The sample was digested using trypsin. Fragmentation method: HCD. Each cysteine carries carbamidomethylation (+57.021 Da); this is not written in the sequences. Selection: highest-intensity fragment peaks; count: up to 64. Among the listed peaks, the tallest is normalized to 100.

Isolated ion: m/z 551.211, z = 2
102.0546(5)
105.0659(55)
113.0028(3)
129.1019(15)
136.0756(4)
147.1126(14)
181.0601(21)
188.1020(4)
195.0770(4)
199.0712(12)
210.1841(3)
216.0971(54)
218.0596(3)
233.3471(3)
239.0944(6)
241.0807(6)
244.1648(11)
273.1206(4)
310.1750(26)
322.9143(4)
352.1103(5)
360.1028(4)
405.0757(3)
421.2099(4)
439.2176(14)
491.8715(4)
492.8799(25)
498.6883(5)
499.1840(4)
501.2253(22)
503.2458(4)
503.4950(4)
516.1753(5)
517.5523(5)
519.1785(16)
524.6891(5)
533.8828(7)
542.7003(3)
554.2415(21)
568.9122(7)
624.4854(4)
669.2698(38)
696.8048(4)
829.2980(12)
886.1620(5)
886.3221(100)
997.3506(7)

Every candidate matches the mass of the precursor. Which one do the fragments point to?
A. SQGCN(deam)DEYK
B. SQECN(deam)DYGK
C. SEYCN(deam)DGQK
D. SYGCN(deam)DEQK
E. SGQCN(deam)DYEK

Which one? A, SQGCN(deam)DEYK. Matched b and y ion counts: 9 for A, 3 for B, 1 for C, 1 for D and 6 for E.

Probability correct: 0.99
Fragment ions: 102.05 (Imm-E), 129.10 (y1-H2O), 136.08 (Imm-Y), 147.11 (y1), 188.10 (a2), 199.07 (b2-NH3), 216.10 (b2), 218.06 (int(GC)), 273.12 (b3), 310.18 (y2), 360.10 (int(N(deam)DE)), 421.21 (y3-H2O), 439.22 (y3), 498.69 (y8-H2O^2), 499.18 (y8-NH3^2), 542.70 (precursor-NH3^2), 554.24 (y4), 669.27 (y5), 829.30 (y6), 886.32 (y7), 997.35 (y8-NH3)